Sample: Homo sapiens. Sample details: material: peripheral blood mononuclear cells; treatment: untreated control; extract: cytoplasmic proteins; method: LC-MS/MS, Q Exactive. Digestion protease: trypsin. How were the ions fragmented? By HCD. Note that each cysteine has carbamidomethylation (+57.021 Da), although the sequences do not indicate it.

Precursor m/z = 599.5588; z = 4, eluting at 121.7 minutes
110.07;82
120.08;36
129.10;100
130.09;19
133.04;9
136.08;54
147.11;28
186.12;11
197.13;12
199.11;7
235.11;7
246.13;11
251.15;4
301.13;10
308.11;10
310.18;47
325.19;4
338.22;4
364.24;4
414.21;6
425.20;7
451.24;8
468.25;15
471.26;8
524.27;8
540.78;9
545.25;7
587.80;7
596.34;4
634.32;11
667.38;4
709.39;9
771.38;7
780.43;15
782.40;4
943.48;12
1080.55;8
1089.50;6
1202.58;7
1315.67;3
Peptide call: [Gln->pyro-Glu]-QLKDKADFCIIHYAGKVDYK
How sure: very strong, 99%
Molecular formula: C110H167N27O31S | Mass error: +0.8 ppm | Bond coverage: 14 of 19 | Order taken from the database: Q1-D4, F8-C9, G15-K16
Assigned peaks:
  110.07 imm(H)
  120.08 imm(F)
  129.10 y1-H2O
  130.09 y1-NH3
  133.04 imm(C(cam))
  136.08 imm(Y)
  147.11 y1
  186.12 internal GK
  197.13 a2
  235.11 internal YA
  251.15 internal IH
  301.13 internal HY
  308.11 internal FC
  310.18 y2
  325.19 b6-H2O^2
  364.24 internal IIH
  414.21 internal IHY
  425.20 y3
  468.25 b4
  524.27 y4
  540.78 y9^2
  545.25 b9^2
  596.34 b5
  667.38 b6
  709.39 y6
  780.43 y7
  782.40 b7
  943.48 y8
  1080.55 y9
  1089.50 b9
  1202.58 b10
  1315.67 b11